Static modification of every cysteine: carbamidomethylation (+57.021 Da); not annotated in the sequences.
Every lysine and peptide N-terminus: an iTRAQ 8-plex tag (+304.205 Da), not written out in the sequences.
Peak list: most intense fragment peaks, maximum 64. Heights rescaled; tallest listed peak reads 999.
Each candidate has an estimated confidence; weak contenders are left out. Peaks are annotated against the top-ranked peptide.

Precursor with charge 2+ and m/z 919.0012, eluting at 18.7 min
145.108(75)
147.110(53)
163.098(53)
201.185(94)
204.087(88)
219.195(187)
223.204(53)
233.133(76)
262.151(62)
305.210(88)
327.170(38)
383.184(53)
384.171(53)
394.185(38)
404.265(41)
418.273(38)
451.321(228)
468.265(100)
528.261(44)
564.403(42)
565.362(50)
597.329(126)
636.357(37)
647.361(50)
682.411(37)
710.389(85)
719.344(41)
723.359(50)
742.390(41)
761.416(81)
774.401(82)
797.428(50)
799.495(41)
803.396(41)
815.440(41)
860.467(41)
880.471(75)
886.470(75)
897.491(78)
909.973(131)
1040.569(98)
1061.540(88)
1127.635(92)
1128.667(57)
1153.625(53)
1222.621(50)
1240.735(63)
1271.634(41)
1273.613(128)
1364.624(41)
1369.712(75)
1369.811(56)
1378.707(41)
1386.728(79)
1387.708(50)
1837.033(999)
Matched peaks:
451.321: y1 +K
564.403: y2 +I
1040.569: y6
1127.635: y7 +S
1240.735: y8 +L
1369.811: y9 +E
468.265: b1 +Y
597.329: b2 +E
710.389: b3 +L
797.428: b4 +S
1273.613: b8
1386.728: b9 +I
1369.712: b9-NH3
682.411: a3
1837.033: precursor
305.210: intact tag
Match: YELSQNAYIK
Conf.: 99%
Also possible: none in contention
Chemical formula: C70[13C]14H133N19[15N]2O24; Calculated mass: 1836.0243 Da; Cleavages seen: 6 of 9; Neutral mass: 1835.988 Da

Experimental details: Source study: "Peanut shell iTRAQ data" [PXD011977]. The sample analysed here came from Arachis hypogaea. Conditions of this sample: run type: fraction series; material: shell; extract: high-pH reversed-phase peptide fraction; itraq channels: mixed treatment conditions. The protease used was trypsin. Instrument | TripleTOF 5600.